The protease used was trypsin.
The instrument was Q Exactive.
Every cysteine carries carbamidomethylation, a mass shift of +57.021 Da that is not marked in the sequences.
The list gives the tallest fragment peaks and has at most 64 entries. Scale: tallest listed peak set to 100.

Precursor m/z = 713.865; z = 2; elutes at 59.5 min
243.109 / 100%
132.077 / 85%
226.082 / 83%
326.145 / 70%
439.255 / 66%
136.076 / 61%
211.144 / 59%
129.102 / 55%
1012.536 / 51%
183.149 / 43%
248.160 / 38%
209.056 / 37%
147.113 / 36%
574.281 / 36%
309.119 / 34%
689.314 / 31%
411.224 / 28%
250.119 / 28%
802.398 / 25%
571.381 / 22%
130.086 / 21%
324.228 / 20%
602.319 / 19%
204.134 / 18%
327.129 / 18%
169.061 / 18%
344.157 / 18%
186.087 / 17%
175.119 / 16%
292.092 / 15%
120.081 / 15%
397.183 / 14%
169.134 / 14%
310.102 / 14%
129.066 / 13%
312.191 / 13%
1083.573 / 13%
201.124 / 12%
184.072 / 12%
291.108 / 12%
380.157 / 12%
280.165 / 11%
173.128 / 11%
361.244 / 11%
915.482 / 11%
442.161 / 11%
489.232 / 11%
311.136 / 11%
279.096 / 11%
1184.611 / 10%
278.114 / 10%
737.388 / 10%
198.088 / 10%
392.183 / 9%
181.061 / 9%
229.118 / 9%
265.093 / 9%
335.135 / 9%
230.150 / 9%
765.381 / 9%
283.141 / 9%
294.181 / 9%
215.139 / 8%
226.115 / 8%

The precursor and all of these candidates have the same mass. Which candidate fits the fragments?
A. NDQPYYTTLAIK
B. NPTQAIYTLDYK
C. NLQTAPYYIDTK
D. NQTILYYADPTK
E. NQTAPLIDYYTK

It is E, NQTAPLIDYYTK.

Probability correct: 0.99
Assignments: 129.102: y1-H2O, 130.086: y1-NH3, 136.076: immonium Y, 147.113: y1, 183.149: internal PL-CO, 201.124: internal ID-CO, 211.144: internal PL, 226.082: b2-NH3, 229.118: internal ID, 230.150: y2-H2O, 243.109: b2, 248.160: y2, 279.096: internal DY, 324.228: internal PLI, 326.145: b3-H2O, 327.129: b3-NH3, 344.157: b3, 392.183: internal IDY, 397.183: b4-H2O, 411.224: y3, 439.255: internal PLID, 442.161: internal DYY, 574.281: y4, 602.319: internal PLIDY, 689.314: y5, 765.381: internal PLIDYY, 802.398: y6, 915.482: y7, 1012.536: y8, 1083.573: y9, 1184.611: y10